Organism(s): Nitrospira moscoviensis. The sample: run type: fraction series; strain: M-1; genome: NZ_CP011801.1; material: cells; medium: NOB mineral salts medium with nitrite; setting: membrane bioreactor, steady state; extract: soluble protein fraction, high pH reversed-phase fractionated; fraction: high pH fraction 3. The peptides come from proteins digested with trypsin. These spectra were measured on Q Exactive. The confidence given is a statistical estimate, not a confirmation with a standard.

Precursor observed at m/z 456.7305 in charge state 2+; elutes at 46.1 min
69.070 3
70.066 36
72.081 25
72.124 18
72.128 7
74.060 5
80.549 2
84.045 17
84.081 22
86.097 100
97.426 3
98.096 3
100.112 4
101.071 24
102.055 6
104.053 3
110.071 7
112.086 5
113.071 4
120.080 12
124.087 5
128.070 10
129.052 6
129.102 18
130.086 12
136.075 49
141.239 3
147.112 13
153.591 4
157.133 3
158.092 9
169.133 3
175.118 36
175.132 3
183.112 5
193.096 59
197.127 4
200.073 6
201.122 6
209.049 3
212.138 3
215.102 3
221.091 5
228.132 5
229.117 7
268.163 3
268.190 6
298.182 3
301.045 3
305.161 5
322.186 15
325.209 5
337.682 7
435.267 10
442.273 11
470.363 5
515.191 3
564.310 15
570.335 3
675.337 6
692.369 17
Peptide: GYQELFR
Match probability: 98%
Modified residues: none
Elemental formula: C42H61N11O12
Precursor error: -4.0 ppm
Backbone bonds with an ion: 5 of 6
Protein's organism: Nitrospira moscoviensis
Observed mass: 911.446 Da
Residues the ladder does not order: G1-Y2
Peak identities:
84.045 → imm E-H2O
86.097 → imm L/I
101.071 → imm Q
102.055 → imm E
112.086 → imm R-NH3
120.080 → imm F
136.075 → imm Y
158.092 → y1-NH3
175.118 → y1
193.096 → a2
221.091 → b2
305.161 → y2-NH3
322.186 → y2
337.682 → y5-H2O^2
435.267 → y3
564.310 → y4
675.337 → y5-NH3
692.369 → y5